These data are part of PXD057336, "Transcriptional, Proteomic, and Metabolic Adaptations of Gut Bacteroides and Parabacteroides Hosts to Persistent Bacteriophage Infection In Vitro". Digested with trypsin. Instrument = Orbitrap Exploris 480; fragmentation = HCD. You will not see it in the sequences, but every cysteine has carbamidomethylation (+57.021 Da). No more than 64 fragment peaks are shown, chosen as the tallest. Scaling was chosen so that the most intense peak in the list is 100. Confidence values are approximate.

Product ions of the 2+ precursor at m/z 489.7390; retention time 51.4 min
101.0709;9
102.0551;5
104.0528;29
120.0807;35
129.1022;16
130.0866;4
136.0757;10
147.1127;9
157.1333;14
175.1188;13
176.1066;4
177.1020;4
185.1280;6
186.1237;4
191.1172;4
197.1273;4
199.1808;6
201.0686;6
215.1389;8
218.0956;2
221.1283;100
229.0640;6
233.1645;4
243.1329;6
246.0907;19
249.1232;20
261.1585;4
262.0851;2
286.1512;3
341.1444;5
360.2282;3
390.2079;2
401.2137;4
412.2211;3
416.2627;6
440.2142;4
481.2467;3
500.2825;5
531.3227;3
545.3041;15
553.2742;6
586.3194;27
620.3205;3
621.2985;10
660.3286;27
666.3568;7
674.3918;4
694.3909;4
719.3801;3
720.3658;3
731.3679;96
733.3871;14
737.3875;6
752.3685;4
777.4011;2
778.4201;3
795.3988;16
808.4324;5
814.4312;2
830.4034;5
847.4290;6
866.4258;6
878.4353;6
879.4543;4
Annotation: {"y1": 147.1127, "y3": 360.2282, "y5": 586.3194, "y6": 733.3871, "y7": 847.4290, "b2": 246.0907, "y1-H2O": 129.1022, "y1-NH3": 130.0866, "y7-NH3": 830.4034, "b2-NH3": 229.0640, "a2": 218.0956, "int PEN": 341.1444, "int PENV": 440.2142, "imm(E)": 102.0551, "imm(M)": 104.0528, "imm(F)": 120.0807}
Match: MNFPENVK
Certainty: 99%
Close rivals: n/a
Mods: none | Theoretical neutral mass: 977.4641 Da | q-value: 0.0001 | Protein match: Glycine cleavage system H protein (gcvH, A0A139L1T6) | Protein positions: 3-10 | Protein's organism: Bacteroides intestinalis | Precursor neutral mass: 977.463 Da | Residues the ladder does not order: P4-E5, N6-V7
Probably co-isolated: TFADELQR (2+), giving y1 175.1188, b2 249.1232, y3 416.2627, y4 545.3041, y5 660.3286, y6 731.3679, y7 878.4353